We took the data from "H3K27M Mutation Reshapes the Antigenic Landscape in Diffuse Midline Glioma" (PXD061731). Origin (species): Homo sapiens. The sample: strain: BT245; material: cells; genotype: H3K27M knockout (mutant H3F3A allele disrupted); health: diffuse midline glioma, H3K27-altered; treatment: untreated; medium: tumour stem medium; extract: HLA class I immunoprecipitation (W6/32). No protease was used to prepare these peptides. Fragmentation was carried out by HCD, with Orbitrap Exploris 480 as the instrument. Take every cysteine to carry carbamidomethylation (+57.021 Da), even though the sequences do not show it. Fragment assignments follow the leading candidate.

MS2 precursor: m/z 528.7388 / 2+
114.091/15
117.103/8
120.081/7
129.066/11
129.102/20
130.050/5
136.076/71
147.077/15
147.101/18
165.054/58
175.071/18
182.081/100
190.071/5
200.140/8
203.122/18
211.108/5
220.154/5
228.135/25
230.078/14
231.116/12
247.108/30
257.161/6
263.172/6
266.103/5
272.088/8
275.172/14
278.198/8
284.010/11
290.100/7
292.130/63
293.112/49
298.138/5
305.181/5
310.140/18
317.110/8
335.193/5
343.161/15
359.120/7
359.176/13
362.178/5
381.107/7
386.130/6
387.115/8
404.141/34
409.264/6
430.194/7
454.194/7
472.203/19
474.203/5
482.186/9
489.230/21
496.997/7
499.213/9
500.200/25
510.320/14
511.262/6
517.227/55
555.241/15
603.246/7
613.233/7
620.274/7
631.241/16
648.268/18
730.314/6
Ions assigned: 182.08: y1, 310.14: y2, 175.07: b2, 290.10: b3, 404.14: b4, 517.23: b5, 648.27: b6, 292.13: y2-18, 293.11: y2-17, 272.09: b3-18, 386.13: b4-18, 387.12: b4-17, 499.21: b5-18, 500.20: b5-17, 631.24: b6-17, 730.31: b7-17, 147.08: a2, 489.23: a5, 620.27: a6, 200.14: internal NI-28, 203.12: internal MV-28, 228.14: internal NI, 230.08: internal DN, 231.12: internal MV, 317.11: internal SDN, 343.16: internal DNI, 359.18: internal NIM, 430.19: internal SDNI, 474.20: internal DNIM, 136.08: immonium Y
Candidates, best first:
* SSDNIMVQY (prob. 0.99)
Bonds covered: 7 of 8 | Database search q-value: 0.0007 | Precursor neutral mass: 1055.463 Da | Stretches of unproven order: none